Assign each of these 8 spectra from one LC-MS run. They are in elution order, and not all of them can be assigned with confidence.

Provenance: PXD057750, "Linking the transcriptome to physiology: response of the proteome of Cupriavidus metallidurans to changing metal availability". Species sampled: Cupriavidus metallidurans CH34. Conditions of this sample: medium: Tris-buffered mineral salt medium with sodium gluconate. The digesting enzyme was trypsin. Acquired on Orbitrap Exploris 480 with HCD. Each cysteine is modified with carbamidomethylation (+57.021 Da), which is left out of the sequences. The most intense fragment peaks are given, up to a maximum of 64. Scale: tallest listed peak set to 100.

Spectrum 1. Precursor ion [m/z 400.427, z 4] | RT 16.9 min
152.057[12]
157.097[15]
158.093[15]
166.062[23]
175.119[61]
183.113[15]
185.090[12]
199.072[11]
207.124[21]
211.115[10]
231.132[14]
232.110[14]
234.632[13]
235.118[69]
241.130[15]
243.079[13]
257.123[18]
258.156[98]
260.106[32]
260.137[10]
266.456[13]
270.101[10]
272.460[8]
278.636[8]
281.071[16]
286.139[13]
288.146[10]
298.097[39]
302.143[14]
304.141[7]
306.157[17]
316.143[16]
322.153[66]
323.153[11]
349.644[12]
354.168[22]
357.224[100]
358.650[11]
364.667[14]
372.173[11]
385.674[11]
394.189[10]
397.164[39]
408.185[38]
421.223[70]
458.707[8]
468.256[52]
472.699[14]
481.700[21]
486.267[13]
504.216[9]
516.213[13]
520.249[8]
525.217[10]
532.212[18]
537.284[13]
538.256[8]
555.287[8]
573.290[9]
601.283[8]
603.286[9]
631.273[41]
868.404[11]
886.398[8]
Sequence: VCHPHPSM(ox)SEVM(ox)R (99%)
Bond coverage: 10 of 12
Peak assignments:
158.093 y1-NH3+
175.119 y1+
211.115 y3++
232.110 a2+
258.156 y2-CH4SO+
260.106 b2+
272.460 b7+++
304.141 y2-H2O+
316.143 b5++
322.153 y2+
357.224 y3-CH4SO+
364.667 b6++
397.164 b3+
408.185 b7++
421.223 y3+
472.699 b8-H2O++
481.700 b8++
486.267 y4-CH4SO+
516.213 b9-H2O++
525.217 b9++
631.273 b5+

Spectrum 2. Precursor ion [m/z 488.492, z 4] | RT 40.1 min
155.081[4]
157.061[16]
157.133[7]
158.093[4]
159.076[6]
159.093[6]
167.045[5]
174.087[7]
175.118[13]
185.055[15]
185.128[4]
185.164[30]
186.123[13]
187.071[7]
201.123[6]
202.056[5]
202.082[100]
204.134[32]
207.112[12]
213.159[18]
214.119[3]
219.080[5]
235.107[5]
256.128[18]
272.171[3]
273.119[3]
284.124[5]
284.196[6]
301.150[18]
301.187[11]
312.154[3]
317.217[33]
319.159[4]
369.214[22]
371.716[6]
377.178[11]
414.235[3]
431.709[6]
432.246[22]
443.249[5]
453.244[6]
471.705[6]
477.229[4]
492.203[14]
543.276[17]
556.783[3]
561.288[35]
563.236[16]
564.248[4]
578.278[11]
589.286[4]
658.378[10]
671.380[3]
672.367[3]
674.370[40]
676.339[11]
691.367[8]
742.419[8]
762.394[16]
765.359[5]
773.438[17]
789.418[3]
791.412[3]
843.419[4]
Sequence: AM(ox)ADKLDKDTAVLADSDR (90%)
Bond coverage: 5 of 17
Peak assignments:
155.081 b2-CH4SO+
158.093 y1-NH3+
175.118 y1+
219.080 b2+
273.119 y2-NH3+
377.178 y3+
492.203 y4+
563.236 y5+

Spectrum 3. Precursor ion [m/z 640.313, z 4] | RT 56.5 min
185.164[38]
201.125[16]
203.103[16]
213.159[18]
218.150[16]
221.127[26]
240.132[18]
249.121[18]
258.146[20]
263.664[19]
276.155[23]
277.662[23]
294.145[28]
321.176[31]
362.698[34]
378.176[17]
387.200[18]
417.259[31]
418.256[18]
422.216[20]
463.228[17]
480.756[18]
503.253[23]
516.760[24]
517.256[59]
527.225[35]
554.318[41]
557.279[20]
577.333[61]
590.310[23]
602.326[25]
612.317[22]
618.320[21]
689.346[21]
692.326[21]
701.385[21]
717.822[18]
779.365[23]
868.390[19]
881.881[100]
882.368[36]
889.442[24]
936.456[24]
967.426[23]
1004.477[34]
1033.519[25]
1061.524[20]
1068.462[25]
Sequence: RLFHSTFATEDQKEGM(ox)AAFVEK (60%)
Peak assignments:
258.146 y2-H2O+
276.155 y2+
277.662 b4++
321.176 b5++
362.698 b6-H2O++
417.259 b3+
480.756 b8++
554.318 b4+

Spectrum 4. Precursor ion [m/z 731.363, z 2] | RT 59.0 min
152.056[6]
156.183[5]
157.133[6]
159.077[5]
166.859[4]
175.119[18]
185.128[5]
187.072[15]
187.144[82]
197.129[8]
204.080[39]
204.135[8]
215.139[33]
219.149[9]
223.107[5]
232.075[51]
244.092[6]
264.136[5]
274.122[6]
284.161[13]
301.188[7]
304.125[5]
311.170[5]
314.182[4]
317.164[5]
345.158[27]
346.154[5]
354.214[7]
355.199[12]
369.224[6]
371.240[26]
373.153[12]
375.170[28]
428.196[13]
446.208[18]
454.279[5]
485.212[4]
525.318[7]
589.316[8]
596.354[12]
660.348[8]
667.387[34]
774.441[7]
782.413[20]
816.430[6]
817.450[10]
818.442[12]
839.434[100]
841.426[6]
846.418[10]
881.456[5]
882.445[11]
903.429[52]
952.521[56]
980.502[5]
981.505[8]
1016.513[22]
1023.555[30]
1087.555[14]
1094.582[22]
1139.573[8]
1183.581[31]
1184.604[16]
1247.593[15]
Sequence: TICALGDAAAM(ox)PVR (99%)
Bond coverage: 9 of 13
Peak assignments:
175.119 y1+
187.144 a2+
197.129 b2-H2O+
215.139 b2+
244.092 int GDA
345.158 int ICA
354.214 y3-NH3+
371.240 y3+
375.170 b3+
428.196 b4-H2O+
446.208 b4+
454.279 y4-CH4SO+
525.318 y5-CH4SO+
589.316 y5+
596.354 y6-CH4SO+
660.348 y6+
667.387 y7-CH4SO+
782.413 y8-CH4SO+
839.434 y9-CH4SO+
846.418 y8+
903.429 y9+
952.521 y10-CH4SO+
1016.513 y10+
1023.555 y11-CH4SO+
1087.555 y11+
1183.581 y12-CH4SO+
1247.593 y12+

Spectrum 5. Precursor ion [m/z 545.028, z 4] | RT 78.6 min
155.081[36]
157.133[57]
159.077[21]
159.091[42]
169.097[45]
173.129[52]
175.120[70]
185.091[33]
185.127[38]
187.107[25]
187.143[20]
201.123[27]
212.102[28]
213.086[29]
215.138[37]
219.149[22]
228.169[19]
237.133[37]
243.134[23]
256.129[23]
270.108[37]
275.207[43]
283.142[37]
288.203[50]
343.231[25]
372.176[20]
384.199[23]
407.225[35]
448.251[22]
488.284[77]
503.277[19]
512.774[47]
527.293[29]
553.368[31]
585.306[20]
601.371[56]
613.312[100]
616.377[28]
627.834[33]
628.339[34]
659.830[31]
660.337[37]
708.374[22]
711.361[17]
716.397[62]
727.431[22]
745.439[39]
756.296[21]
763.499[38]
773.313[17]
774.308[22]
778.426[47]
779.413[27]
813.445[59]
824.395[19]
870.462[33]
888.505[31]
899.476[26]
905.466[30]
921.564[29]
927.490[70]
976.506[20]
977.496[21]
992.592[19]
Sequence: M(ox)QDVQLKPGGYHVM(ox)LMGLK (35%) or M(ox)QDVQLKPGGYHVMLM(ox)GLK (10%)
The doubt is over which residue is modified.
Peak assignments for the leading candidate:
212.102 b2-CH4SO+
448.251 y4+
627.834 y12-CH4SO++
628.339 y12-CH4SO++ M+1
659.830 y12++
660.337 y12++ M+1
708.374 y6+
927.490 y8-NH3+

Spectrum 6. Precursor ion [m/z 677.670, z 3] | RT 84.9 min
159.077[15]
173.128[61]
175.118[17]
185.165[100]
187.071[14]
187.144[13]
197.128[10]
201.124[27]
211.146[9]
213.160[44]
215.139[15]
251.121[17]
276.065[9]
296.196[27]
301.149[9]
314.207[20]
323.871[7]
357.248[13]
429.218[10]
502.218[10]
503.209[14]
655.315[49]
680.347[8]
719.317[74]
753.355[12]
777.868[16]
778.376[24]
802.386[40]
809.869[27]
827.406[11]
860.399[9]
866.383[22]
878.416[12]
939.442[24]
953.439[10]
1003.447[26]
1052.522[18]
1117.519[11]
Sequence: VLTVSDSGGVLHFPEGM(ox)NR (90%)
Bond coverage: 7 of 18
Peak assignments:
159.077 int EG-CO
173.128 int TV-CO
175.118 y1+
185.165 a2+
187.071 int EG
187.144 int LT-CO
197.128 int LT-H2O
201.124 int TV
213.160 b2+
215.139 int LT
296.196 b3-H2O+
301.149 int SGGV
314.207 b3+
429.218 y4-CH4SO+
502.218 y8++
655.315 y6-CH4SO+
719.317 y6+
777.868 y15-CH4SO++
778.376 y15-CH4SO++ M+1
802.386 y7-CH4SO+
809.869 y15++
866.383 y7+
939.442 y8-CH4SO+
1003.447 y8+
1052.522 y9-CH4SO+

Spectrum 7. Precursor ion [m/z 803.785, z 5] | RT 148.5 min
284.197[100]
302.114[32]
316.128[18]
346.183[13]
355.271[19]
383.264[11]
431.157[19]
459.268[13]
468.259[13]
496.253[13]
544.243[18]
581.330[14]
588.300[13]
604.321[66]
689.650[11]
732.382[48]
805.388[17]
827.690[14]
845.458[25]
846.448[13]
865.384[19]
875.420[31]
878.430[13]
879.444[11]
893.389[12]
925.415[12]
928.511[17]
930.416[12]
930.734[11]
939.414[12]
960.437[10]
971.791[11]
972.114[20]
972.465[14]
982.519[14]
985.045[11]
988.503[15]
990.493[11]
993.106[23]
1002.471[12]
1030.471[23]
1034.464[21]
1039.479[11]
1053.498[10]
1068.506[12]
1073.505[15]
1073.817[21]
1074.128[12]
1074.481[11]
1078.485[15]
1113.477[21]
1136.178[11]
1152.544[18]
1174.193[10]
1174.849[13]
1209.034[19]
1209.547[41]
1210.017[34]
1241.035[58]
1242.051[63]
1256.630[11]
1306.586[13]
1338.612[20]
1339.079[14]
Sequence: VLAVLDWELSTLGHPMADFGYHCM(ox)SWHIQPGQFR (80%) or VLAVLDWELSTLGHPM(ox)ADFGYHCMSWHIQPGQFR (10%)
The doubt is over which residue is modified.
Peak assignments for the leading candidate:
284.197 b3+
355.271 a4+
383.264 b4+
431.157 int DWE
544.243 int LDWE
604.321 y5+
689.650 y16+++
732.382 y6+
827.690 y20+++
845.458 y7+
960.437 y15++
982.519 y8+
1030.471 y26+++
1073.505 y27+++
1209.034 y20-CH4SO++
1241.035 y20++

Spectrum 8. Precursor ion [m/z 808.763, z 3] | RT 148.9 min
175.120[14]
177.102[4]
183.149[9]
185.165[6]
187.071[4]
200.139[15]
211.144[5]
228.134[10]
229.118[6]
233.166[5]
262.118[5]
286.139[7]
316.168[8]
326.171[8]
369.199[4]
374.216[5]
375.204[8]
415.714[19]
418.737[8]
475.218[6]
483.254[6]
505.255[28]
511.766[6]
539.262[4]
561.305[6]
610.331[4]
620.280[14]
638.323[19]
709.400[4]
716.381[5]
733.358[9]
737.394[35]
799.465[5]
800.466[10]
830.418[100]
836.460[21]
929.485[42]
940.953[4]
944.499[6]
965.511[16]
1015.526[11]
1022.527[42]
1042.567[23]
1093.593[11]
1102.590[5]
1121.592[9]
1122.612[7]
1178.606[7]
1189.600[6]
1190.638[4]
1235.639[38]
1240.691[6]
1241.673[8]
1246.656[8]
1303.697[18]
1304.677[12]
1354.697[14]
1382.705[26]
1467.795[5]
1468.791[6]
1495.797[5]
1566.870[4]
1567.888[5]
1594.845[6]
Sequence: (pyro)-QRAEAVVVEGVGGFIVPLDMGAAR (99%)
Bond coverage: 17 of 23
Peak assignments:
175.120 y1+
183.149 int PL-CO
187.071 int EG
211.144 int PL
229.118 int VE
262.118 int GGF
286.139 int VEG
326.171 int PLD
369.199 b7++
374.216 y4+
375.204 int GGFI
415.714 y8++
418.737 b8++
483.254 b9++
505.255 y5+
511.766 b10++
539.262 b5+
561.305 b11++
610.331 a6+
620.280 y6+
638.323 b6+
709.400 a7+
733.358 y7+
737.394 b7+
830.418 y8+
836.460 b8+
929.485 y9+
965.511 b9+
1022.527 b10+
1042.567 y10+
1093.593 a11+
1121.592 b11+
1178.606 b12+
1235.639 b13+
1246.656 y12+
1303.697 y13+
1382.705 b14+
1467.795 a15+
1468.791 a15+ M+1
1495.797 b15+
1566.870 a16+
1594.845 b16+